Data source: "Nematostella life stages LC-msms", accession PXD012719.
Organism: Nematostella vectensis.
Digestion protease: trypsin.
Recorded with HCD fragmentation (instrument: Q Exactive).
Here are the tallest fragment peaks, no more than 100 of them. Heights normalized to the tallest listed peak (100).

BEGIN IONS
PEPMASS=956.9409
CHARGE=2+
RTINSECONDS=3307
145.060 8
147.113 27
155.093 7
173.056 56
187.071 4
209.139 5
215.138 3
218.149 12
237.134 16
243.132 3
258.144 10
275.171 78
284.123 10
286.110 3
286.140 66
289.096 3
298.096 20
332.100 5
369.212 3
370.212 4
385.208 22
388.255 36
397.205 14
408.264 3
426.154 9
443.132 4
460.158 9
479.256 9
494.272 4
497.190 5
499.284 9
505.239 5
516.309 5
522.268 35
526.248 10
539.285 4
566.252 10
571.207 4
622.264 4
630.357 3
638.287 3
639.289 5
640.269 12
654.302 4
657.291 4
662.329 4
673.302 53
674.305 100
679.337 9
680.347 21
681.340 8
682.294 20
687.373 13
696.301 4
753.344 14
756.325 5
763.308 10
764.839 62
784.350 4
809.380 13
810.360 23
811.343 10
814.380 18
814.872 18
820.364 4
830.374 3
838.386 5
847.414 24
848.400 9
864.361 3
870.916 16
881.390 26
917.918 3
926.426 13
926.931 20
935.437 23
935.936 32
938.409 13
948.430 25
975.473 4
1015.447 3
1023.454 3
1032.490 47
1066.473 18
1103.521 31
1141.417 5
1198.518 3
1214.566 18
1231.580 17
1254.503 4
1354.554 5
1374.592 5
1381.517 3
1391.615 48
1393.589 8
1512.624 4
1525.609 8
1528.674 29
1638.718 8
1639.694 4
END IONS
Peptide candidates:
- [Carbamyl]-EIVHC[Carbamidomethyl]QAGQC[Carbamidomethyl]GNQIGAK | 90%
Modifications: carbamylation on the N-terminus, carbamidomethylation on C5 and carbamidomethylation on C10
Theoretical neutral mass: 1911.8680 Da
Intensity explained: 65%
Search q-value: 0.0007
Ion assignments: 147.113 y1, 218.149 y2, 275.171 y3, 388.255 y4, 516.309 y5, 630.357 y6, 687.373 y7, 847.414 y8, 975.473 y9, 1032.490 y10, 1103.521 y11, 1231.580 y12, 1391.615 y13, 696.301 y13++, 1528.674 y14, 764.839 y14++, 814.380 y15++, 870.916 y16++, 173.056 b1, 286.140 b2, 385.208 b3, 522.268 b4, 682.294 b5, 810.360 b6, 881.390 b7, 938.409 b8, 1066.473 b9, 1525.609 b13, 763.308 b13++, 1638.718 b14, 499.284 y5-NH3, 830.374 y8-NH3, 1015.447 y10-NH3, 1214.566 y12-NH3, 1374.592 y13-NH3, 756.325 y14-NH3++, 864.361 b7-NH3, 811.343 b14-NH3++, 145.060 a1, 258.144 a2, 494.272 a4, 654.302 a5, 948.430 parent-NH3++, 209.139 int. VH-CO, 237.134 int. VH, 289.096 int. C[Carbamidomethyl]Q, 298.096 int. HC[Carbamidomethyl], 332.100 int. C[Carbamidomethyl]GN, 426.154 int. HC[Carbamidomethyl]Q, 460.158 int. QC[Carbamidomethyl]GN, 497.190 int. HC[Carbamidomethyl]QA